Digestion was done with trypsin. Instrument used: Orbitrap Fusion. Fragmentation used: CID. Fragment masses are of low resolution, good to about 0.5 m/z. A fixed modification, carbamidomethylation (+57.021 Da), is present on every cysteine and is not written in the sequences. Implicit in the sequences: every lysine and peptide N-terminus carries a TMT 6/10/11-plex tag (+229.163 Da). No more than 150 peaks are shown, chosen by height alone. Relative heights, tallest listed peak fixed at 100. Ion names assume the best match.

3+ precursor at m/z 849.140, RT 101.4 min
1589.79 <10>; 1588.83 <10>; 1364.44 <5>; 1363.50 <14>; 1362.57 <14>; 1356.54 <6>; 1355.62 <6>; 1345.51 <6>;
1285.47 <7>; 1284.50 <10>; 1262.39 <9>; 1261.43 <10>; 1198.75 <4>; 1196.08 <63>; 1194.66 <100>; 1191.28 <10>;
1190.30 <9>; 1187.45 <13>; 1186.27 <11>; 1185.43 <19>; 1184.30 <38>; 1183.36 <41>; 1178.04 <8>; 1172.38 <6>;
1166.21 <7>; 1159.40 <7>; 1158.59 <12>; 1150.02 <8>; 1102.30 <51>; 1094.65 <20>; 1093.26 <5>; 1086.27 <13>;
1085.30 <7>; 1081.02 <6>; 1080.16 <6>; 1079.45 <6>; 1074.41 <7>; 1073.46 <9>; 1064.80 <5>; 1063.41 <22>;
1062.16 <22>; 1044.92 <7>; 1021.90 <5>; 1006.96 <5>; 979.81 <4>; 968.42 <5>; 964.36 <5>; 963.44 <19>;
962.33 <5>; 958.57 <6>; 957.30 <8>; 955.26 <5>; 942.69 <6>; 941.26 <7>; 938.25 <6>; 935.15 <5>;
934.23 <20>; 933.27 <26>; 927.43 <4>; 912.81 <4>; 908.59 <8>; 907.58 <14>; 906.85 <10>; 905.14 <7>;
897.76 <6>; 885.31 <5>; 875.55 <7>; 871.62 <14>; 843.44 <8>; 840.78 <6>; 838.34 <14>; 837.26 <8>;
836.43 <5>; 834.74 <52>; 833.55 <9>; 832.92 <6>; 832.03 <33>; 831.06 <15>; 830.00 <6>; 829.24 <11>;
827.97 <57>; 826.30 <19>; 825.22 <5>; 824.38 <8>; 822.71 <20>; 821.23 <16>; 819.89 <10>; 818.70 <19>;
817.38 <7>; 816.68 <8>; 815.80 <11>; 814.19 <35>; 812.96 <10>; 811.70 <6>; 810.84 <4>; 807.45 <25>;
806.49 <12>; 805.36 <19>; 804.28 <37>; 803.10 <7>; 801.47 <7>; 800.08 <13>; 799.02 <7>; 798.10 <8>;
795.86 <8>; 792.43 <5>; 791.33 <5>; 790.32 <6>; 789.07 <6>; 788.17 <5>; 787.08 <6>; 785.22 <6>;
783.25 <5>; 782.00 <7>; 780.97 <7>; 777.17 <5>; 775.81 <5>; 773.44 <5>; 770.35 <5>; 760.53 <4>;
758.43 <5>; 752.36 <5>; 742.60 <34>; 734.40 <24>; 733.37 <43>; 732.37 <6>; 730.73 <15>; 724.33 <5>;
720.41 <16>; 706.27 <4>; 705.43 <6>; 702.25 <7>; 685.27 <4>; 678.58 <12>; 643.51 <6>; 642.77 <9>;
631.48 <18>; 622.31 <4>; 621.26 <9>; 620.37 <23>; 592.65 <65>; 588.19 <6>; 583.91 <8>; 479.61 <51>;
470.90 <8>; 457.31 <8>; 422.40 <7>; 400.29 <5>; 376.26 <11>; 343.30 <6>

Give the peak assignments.
y(1) (376.26) | y(6)^2 (479.61) | y(8)^2 (592.65) | b(10)^2 (631.48) | y(9)^2 or y(15)^3 (642.77) | y(10)^2 (678.58) | b(12)^2 (730.73) | b(5) (733.37) | b(5) 13C (734.40) | y(11)^2 (742.60) | b(6) (804.28) | b(6) 13C (805.36) | y(5)-NH3 (826.30) | y(13)^2 (871.62) | y(14)^2 (906.85) | b(7) (933.27) | b(7) 13C (934.23) | y(6) (957.30) | y(15)^2 (963.44) | y(16)^2 (1044.92) | y(17)^2 (1073.46) | y(7) (1086.27) | y(18)^2 (1102.30) | y(8) (1183.36) | y(8) 13C (1184.30) | b(9) (1190.30) | b(10) (1261.43) | b(10) 13C (1262.39) | y(9) (1284.50) | y(9) 13C (1285.47) | y(10) (1355.62) | y(10) 13C (1356.54) | b(11) (1362.57) | b(11) 13C (1363.50)

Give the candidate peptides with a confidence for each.
LGGYLAEEQATPENPTIRK 99%

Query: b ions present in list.
b5, b6, b7, b9, b10, b11 and b12.

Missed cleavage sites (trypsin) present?
1 skipped, after R18.